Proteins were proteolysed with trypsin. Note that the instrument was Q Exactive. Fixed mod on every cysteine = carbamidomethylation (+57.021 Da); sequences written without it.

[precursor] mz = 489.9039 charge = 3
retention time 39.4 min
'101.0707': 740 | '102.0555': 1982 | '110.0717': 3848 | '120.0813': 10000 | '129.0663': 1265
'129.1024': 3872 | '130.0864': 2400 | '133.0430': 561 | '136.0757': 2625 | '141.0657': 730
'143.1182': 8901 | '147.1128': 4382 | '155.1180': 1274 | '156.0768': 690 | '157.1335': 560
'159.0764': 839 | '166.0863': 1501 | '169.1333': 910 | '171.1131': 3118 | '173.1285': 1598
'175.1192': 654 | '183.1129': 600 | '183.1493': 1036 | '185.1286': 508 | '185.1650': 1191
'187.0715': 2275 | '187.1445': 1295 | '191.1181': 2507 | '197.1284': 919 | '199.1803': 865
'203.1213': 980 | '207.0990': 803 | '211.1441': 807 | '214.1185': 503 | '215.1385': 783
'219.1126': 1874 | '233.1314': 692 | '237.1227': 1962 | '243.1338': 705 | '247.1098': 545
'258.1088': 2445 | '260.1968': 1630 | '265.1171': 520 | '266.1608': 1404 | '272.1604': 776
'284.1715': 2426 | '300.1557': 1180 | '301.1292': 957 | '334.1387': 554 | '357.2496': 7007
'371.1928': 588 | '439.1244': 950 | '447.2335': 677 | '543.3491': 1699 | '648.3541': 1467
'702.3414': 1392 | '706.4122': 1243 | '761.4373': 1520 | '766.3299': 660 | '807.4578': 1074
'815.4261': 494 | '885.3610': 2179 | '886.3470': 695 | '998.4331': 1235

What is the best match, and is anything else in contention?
{"VAGELLCDYYHK": "firm, 99%"}

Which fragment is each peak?
  147.1128 y1
  284.1715 y2
  447.2335 y3
  885.3610 y6
  998.4331 y7
  171.1131 b2
  129.1024 y1-H2O
  130.0864 y1-NH3
  266.1608 y2-H2O
  143.1182 a2
  258.1088 int. AGE
  300.1557 int. GEL
  371.1928 int. AGEL
  439.1244 int. CDY
  102.0555 immonium E
  110.0717 immonium H
  133.0430 immonium C(cam)
  136.0757 immonium Y
Likely co-fragmented peptide: GLTYSVPLK, charge 2, m/z 489.29; its peaks: y2 260.1968, b3 272.1604, y3 357.2496, y5 543.3491, y6 706.4122, y7 807.4578